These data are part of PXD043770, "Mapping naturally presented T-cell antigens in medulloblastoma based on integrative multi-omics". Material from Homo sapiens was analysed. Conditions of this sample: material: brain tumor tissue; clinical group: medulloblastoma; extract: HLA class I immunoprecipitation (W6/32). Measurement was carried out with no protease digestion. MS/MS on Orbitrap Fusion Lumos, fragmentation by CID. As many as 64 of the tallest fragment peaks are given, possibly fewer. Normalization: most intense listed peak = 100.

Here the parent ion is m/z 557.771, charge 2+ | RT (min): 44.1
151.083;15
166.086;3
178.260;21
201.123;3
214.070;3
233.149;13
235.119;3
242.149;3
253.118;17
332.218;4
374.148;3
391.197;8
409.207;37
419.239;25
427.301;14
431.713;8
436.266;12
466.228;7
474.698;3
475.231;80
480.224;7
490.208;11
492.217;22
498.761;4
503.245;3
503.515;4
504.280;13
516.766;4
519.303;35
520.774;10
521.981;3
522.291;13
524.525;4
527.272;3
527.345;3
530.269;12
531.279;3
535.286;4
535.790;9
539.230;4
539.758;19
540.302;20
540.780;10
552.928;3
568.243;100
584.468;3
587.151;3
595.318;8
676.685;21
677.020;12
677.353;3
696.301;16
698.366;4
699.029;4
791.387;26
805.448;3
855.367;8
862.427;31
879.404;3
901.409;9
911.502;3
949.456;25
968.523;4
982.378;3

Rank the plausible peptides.
RYVQPM(+15.99)ASF (confidence 99%)

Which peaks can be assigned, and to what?
y1 166.086, y2 253.118, int. YVQ 391.197, b3 419.239, b7++ 431.713, b8-H2O++ 466.228, b8++ 475.231, b4-NH3 530.269, y5 568.243, y6 696.301, b6 791.387, b7 862.427, b8 949.456

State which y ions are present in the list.
y1, y2, y5 and y6.

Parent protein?
Transcription elongation factor SPT6 (SUPT6H, Q7KZ85), residues 1414 to 1422.

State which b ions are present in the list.
b3, b6, b7 and b8.